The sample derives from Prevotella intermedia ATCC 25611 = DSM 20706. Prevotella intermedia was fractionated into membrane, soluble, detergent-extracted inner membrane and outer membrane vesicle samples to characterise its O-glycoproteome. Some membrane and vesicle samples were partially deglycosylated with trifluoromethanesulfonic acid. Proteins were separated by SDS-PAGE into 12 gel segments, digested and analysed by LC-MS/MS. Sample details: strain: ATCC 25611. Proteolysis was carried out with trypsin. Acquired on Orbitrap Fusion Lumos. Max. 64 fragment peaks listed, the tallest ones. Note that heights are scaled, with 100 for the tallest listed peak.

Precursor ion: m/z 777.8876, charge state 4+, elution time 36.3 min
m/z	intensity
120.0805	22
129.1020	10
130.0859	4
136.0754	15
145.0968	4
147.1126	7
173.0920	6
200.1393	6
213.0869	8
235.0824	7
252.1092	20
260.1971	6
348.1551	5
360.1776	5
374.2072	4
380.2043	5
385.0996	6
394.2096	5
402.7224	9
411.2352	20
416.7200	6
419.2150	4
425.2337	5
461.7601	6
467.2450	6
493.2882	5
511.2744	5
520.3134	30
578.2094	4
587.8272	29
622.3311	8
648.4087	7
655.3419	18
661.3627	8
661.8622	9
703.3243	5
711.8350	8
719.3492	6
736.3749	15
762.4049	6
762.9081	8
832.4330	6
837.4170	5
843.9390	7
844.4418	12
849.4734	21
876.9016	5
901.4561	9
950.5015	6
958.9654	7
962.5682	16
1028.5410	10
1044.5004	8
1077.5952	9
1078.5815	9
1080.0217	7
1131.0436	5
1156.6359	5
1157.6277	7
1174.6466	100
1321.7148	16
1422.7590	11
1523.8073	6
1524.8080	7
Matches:
1) NHKLENITAGNN[Deamidated]DYTTFPDLSNKPYLK	fairly confident
2) NHKLENITAGN[Deamidated]NDYTTFPDLSNKPYLK	doubtful
These differ only in where the modification sits.
PTMs: deamidation on N12
Molecular formula: C138H210N36O46
Intensity explained: 82%
Backbone bonds with an ion: 21 of 26
Measured neutral mass: 3107.521 Da
Stretches of unproven order: N1-H2, G10-N11, L20-N22, P24-Y25
Annotated peaks (top candidate): imm(F) (120.0805), y1-H2O (129.1020), y1-NH3 (130.0859), imm(Y) (136.0754), internal TA-CO (145.0968), y1 (147.1126), internal TA (173.0920), internal PD (213.0869), b2-NH3 (235.0824), b2 (252.1092), y2 (260.1971), b6-NH3++ (360.1776), internal PYL (374.2072), b3 (380.2043), b7-NH3++ (416.7200), b7++ (425.2337), b8-NH3++ (467.2450), b4 (493.2882), b9++ (511.2744), y4 (520.3134), y10++ (587.8272), b5 (622.3311), y5 (648.4087), internal PDLSNK (655.3419), y11++ (661.3627), y11++ M+1 (661.8622), b13-NH3++ (703.3243), b13++ (711.8350), b6-NH3 (719.3492), b6 (736.3749), y13++ (762.4049), y13++ M+1 (762.9081), b7-NH3 (832.4330), y14++ (843.9390), y14++ M+1 (844.4418), y15++ (901.4561), b8 (950.5015), y16++ (958.9654), y8 (962.5682), y18++ (1044.5004), y9 (1077.5952), y19++ (1080.0217), y10-H2O (1156.6359), y10-NH3 (1157.6277), y10 (1174.6466), y11 (1321.7148), y12 (1422.7590), y13 (1523.8073), y13 M+1 (1524.8080)